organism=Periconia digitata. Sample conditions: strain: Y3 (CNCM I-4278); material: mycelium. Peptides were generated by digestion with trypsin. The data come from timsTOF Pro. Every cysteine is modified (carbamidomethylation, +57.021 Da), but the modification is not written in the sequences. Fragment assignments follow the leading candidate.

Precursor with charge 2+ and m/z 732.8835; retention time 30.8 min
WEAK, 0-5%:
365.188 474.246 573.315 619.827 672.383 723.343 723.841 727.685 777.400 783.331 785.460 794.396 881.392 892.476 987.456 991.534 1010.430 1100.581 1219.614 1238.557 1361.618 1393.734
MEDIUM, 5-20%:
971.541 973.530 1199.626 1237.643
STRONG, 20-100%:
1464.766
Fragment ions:
474.246 → y4
573.315 → y5
672.383 → y6
785.460 → y7
971.541 → y8
1100.581 → y9
1237.643 → y10
1393.734 → y12
365.188 → b4
991.534 → b9
973.530 → b9-H2O
1464.766 → prec
Peptide: AGVHEWLVVPAMR
Estimated confidence: very strong, 99%
Modified residues: none
Monoisotopic mass: 1463.7707 Da
Precursor mass error: -12.5 ppm
Matched intensity: 80%
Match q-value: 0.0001
From protein: Dihydroorotate dehydrogenase (quinone), mitochondrial (PDIGIT_LOCUS10199, A0A9W4ULJ8)
Measured neutral mass: 1463.752 Da
Order not shown by the fragments: G2-V3, P10-R13